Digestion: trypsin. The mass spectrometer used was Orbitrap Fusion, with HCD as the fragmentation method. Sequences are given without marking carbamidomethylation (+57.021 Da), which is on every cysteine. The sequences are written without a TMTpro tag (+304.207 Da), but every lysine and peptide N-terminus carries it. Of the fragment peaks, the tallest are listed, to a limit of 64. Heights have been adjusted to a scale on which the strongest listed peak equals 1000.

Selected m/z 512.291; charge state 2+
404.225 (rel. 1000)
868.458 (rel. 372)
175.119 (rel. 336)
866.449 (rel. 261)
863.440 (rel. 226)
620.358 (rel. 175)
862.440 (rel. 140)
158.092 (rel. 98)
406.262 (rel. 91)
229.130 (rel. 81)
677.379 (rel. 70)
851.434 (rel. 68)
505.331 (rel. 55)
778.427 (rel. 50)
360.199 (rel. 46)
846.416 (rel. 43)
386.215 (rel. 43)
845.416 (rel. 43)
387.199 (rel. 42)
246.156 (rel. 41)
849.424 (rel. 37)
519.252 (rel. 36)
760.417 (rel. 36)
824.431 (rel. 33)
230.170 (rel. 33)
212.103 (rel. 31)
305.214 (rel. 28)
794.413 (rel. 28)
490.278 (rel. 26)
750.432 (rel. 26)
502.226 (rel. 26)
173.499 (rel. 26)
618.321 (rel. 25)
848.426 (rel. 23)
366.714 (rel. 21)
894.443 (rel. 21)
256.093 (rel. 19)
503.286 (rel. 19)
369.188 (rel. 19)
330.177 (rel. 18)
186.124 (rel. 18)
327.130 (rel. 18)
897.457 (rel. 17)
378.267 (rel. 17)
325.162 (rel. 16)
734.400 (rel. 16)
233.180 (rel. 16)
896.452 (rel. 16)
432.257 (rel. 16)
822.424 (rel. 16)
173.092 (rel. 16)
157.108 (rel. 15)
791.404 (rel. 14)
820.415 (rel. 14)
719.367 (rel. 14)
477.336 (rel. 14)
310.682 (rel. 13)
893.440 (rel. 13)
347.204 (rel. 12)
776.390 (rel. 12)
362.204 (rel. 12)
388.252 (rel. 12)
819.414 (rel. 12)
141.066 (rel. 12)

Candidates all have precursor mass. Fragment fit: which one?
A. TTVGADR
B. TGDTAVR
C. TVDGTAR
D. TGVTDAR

The answer is TVDGTAR, option C. Matched fragment ions of the b and y series: 3 for A, 3 for B, 11 for C and 5 for D.

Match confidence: 99%
Identified fragments: 157.108 (y1-18), 158.092 (y1-17), 173.092 (internal-TA), 175.119 (y1), 229.130 (y2-17), 246.156 (y2), 305.214 (cleaved tag), 330.177 (y3-17), 347.204 (y3), 378.267 (a1), 386.215 (y4-18), 387.199 (y4-17), 404.225 (y4), 406.262 (b1), 477.336 (a2), 502.226 (y5-17), 503.286 (parent-18^2), 505.331 (b2), 519.252 (y5), 618.321 (y6), 620.358 (b3), 677.379 (b4), 750.432 (a5), 760.417 (b5-18), 778.427 (b5)